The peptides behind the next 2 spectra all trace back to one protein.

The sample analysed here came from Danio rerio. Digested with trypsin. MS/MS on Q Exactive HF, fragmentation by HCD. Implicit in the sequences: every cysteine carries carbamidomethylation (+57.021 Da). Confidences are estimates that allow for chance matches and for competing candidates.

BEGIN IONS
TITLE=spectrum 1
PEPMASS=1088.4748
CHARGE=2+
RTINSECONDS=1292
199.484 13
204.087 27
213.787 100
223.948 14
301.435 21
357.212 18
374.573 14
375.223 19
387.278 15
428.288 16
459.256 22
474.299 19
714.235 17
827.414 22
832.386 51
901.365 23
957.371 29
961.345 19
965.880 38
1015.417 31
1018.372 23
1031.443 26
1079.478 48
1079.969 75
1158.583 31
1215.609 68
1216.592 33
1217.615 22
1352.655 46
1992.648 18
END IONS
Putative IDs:
- NPCSDSYHGPYAHSEVEVK, 0.99
Assigned peaks: [(1079.969, "p-NH3^2+"), (1215.609, "y11"), (1079.478, "p-H2O^2+"), (1352.655, "y12"), (965.880, "b17^2+"), (1015.417, "b18^2+"), (1158.583, "y10"), (957.371, "b17-NH3^2+"), (1031.443, "y18^2+"), (1018.372, "b9"), (901.365, "b16^2+"), (827.414, "y7"), (474.299, "y4"), (375.223, "y3"), (961.345, "b8"), (357.212, "y3-H2O")]

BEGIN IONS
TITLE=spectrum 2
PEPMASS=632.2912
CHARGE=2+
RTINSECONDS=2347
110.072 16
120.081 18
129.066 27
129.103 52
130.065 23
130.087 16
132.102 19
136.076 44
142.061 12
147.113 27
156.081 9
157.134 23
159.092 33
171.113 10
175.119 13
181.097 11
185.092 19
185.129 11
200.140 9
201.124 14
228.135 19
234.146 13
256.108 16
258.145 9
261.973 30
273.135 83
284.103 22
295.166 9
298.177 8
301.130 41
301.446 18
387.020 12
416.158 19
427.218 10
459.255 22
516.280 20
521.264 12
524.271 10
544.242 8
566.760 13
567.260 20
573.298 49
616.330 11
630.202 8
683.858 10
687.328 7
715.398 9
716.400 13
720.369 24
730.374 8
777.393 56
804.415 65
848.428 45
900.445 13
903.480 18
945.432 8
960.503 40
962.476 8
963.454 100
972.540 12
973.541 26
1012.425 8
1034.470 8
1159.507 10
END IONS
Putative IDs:
- NWDAGFGGPGASK, 0.99
Assigned peaks: [(963.454, "y11"), (273.135, "a2"), (777.393, "y9"), (129.103, "y1-H2O"), (573.298, "y7"), (848.428, "y10"), (301.130, "b2"), (159.092, "imm. W"), (129.066, "int. AG"), (147.113, "y1"), (720.369, "y8"), (284.103, "b2-NH3"), (459.255, "y5"), (516.280, "y6"), (416.158, "b3"), (120.081, "imm. F"), (130.087, "y1-NH3"), (234.146, "y2"), (566.760, "y12-NH3^2+"), (1012.425, "b11-H2O"), (945.432, "y11-H2O")]

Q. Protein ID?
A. Carboxypeptidase A4 (cpa4, Q6GMH9).

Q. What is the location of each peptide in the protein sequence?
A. NWDAGFGGPGASK (254-266), NPCSDSYHGPYAHSEVEVK (267-285).

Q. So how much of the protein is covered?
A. The covered part amounts to 32 of 417 residues (8%).